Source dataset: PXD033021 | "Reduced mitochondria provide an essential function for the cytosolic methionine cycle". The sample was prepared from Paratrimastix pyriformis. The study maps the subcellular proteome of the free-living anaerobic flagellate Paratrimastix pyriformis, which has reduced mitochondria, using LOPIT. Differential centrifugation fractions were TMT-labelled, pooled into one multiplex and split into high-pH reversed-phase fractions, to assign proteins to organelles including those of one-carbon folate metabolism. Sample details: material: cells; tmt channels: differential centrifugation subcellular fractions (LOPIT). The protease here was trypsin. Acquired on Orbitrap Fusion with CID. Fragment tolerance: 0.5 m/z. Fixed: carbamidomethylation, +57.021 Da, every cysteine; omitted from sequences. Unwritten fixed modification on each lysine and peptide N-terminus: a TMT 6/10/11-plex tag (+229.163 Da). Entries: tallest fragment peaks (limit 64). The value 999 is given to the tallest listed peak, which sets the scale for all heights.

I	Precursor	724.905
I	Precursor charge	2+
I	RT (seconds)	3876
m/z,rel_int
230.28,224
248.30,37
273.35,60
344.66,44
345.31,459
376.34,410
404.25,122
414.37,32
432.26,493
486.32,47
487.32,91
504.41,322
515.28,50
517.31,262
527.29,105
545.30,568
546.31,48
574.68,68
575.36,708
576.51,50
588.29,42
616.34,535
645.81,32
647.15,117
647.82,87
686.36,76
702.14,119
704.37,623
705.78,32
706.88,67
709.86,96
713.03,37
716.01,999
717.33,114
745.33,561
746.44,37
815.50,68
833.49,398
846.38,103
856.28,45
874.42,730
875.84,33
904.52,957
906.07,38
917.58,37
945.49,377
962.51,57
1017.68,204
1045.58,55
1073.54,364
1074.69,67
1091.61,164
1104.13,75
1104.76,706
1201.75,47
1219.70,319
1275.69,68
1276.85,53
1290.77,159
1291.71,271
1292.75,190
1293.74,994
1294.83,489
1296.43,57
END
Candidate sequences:
* DSIAEEAQK [0.99]
Mods: only the fixed ones
Bond coverage: 8 of 8
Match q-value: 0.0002
Protein: DNA-directed RNA polymerase subunit (PAPYR_1390, A0ABQ8USU9)
Location: 1040-1048
Observed mass: 1447.795 Da
Assigned peaks: {"b1": 345.31, "y1": 376.34, "a2": 404.25, "b2-H2O": 414.37, "b2": 432.26, "y2-H2O": 486.32, "y2-NH3": 487.32, "y2": 504.41, "a3": 517.31, "b3-H2O": 527.29, "b3": 545.30, "b3 13C": 546.31, "y3": 575.36, "y3 13C": 576.51, "a4": 588.29, "b4": 616.34, "y4-H2O": 686.36, "y4": 704.37, "precursor-H2O²⁺": 716.01, "a5": 717.33, "b5": 745.33, "b5 13C": 746.44, "y5-H2O": 815.50, "y5": 833.49, "a6": 846.38, "b6": 874.42, "y6": 904.52, "a7": 917.58, "b7": 945.49, "y7": 1017.68, "a8": 1045.58, "b8": 1073.54, "b8 13C": 1074.69, "y8": 1104.76}